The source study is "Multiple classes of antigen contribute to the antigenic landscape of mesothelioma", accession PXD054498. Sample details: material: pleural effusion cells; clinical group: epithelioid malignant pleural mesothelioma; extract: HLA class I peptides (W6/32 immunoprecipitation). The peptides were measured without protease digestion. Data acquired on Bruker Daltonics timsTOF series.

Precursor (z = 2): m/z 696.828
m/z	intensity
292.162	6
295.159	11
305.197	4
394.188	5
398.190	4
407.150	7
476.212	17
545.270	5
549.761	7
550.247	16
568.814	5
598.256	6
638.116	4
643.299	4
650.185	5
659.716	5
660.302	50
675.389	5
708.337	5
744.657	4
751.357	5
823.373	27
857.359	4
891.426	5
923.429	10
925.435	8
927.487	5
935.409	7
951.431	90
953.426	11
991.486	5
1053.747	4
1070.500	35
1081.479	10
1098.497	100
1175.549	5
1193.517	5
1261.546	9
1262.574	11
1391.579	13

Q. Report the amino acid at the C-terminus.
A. Leucine or isoleucine [L/I].

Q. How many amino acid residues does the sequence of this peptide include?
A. The peptide is 10 residues long.

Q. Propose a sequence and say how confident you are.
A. RYPQDYQFYI (99%)

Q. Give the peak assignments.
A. 1098.497 [b8+], 951.431 [b7+], 660.302 [b5+], 1070.500 [a8+], 823.373 [b6+], 476.212 [b7++], 295.159 [y2+], 923.429 [a7+], 1081.479 [b8-NH3+], 1261.546 [b9+], 549.761 [b8++], 407.150 [int. QDY], 292.162 [a2+], 545.270 [b4+], 643.299 [b5-NH3+]

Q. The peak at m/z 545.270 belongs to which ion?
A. mz=545.270; ion=b4+; description=the first 4 residues (RYPQ), charge 1+